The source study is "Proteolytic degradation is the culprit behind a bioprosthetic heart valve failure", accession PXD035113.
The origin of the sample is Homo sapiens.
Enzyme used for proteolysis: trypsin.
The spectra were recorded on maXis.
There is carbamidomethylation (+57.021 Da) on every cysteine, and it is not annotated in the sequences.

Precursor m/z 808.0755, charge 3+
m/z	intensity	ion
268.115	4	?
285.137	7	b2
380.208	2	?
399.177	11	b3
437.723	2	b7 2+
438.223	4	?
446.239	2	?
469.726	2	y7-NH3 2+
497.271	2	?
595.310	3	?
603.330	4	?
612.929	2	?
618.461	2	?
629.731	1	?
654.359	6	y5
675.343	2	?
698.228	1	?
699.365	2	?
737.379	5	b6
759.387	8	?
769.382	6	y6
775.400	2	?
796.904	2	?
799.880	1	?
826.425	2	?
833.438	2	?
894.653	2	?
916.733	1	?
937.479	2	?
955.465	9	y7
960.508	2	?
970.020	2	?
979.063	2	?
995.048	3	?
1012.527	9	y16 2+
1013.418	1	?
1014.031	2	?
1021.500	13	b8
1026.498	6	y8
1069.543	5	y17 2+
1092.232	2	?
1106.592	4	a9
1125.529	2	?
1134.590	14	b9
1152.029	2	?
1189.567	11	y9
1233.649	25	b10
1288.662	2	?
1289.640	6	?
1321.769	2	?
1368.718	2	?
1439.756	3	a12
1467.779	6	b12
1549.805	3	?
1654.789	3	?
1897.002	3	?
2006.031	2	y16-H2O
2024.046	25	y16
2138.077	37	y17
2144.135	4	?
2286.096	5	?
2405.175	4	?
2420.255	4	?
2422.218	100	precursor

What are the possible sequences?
{"FHNPQIHFLVYAWDSTYRK": "99%"}